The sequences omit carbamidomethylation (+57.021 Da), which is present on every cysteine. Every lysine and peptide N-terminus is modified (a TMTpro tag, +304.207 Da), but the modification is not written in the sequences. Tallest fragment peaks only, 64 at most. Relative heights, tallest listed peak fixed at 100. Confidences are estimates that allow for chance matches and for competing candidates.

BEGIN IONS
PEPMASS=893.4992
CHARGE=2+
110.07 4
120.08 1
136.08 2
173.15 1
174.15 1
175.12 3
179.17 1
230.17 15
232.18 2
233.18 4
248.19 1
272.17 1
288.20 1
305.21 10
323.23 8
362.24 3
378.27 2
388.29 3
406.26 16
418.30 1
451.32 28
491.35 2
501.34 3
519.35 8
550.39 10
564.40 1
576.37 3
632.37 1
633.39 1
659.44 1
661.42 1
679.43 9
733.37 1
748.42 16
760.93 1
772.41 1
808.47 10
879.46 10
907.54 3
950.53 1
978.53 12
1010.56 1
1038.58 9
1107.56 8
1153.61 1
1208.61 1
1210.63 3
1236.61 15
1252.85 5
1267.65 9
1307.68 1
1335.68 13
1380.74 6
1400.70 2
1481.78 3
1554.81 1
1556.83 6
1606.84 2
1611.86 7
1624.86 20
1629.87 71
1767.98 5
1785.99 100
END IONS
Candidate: TIGGDMVEEVK
Match probability: 0.99
Modifications: only the fixed ones
Precursor neutral mass: 1784.984 Da
Order taken from the database: none
Annotated peaks: 1785.99 p; 451.32 y1; 748.42 b5; 406.26 b1; 1236.61 b9; 1335.68 b10; 978.53 b7; 808.47 y4; 879.46 b6; 550.39 y2; 305.21 tag ion; 1038.58 y6; 679.43 y3; 1267.65 y9; 519.35 b2; 1107.56 b8; 1380.74 y10; 576.37 b3; 1210.63 y8; 907.54 y5; 501.34 b2-18; 491.35 a2; 378.27 a1; 1153.61 y7; 1208.61 a9; 633.39 b4; 1307.68 a10; 950.53 a7; 661.42 y3-18

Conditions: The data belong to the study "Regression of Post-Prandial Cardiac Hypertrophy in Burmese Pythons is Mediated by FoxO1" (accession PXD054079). Material from Python bivittatus was analysed. The sample: material: heart ventricle tissue; mixed: pooled feeding timepoints (TMT multiplex). The enzyme used for digestion was trypsin. Spectra from Q Exactive HF-X. Where isotope peaks gave a fragment's charge, it was converted to its singly charged m/z.